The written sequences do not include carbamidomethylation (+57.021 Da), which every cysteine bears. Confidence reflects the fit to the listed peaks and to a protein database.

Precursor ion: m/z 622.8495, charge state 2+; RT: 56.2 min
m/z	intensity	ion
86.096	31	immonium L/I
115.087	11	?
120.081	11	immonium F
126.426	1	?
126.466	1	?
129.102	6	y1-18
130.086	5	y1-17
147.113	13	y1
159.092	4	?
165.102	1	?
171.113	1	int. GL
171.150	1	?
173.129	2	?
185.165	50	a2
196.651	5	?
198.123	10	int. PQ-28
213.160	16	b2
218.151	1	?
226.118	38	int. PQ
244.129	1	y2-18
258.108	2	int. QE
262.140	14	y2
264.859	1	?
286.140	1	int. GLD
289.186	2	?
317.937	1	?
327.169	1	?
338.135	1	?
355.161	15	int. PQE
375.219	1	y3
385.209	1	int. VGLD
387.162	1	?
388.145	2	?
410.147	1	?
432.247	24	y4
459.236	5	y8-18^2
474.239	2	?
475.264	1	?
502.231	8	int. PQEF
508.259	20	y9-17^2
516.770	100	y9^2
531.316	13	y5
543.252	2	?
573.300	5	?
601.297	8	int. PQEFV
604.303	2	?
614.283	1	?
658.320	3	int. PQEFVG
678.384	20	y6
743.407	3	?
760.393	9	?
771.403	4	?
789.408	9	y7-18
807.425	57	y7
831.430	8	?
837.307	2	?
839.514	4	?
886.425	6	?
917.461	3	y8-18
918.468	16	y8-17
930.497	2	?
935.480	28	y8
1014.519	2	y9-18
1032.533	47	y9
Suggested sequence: VLPQEFVGLDK
Probability: 99%
PTMs: none
Elemental formula: C58H93N13O17
Intensity explained: 87%
Backbone bonds with an ion: 9 of 10
Neutral mass: 1243.684 Da
Order not shown by the fragments: V1-L2
Likely also present: SNGSGTM[+15.9949]ADVVAGVEWAAK/3 at m/z 622.63, with y2 218.151, y3 289.186, y4 475.264, y8 831.430, b9 837.307

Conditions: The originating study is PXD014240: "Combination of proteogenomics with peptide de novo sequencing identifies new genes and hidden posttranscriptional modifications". Taxonomy: Sordaria macrospora. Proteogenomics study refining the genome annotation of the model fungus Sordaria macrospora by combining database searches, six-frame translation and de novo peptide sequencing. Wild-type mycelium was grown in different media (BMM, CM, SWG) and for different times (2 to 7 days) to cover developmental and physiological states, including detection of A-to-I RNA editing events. Recorded for this sample: strain: R19027 (wild type); genotype: wild type; genome: PRJNA391581; material: mycelium; time: 7 days; medium: BMM liquid medium; method: trypsin digestion, pH 8. Digestion was done with trypsin.